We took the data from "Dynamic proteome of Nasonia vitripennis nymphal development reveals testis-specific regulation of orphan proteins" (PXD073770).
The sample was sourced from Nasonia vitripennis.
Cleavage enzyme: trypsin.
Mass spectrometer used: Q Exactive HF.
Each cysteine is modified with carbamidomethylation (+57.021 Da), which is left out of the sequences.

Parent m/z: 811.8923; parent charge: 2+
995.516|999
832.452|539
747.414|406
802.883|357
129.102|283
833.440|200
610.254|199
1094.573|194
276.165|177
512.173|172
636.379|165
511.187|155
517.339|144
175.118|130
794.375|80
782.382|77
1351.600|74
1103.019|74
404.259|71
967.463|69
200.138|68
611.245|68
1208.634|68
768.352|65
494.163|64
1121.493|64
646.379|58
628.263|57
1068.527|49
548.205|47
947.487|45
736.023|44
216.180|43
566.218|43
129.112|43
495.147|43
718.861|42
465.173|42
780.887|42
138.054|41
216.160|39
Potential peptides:
  EGGGNNVYGEEIKTR (99%)
Precursor mass error: +0.3 ppm | Taxon: Nasonia vitripennis | Neutral mass: 1621.770 Da | Stretches of unproven order: E1-G2, G3-N5, G9-E10
What each peak is: 995.516 (y8), 832.452 (y7), 802.883 (precursor-18(2+)), 610.254 (b7-18), 1094.573 (y9), 276.165 (y2), 512.173 (b6-17), 511.187 (b6-18), 517.339 (y4), 175.118 (y1), 404.259 (y3), 611.245 (b7-17), 1208.634 (y10), 646.379 (y5), 628.263 (b7), 129.112 (immonium R), 718.861 (y13(2+))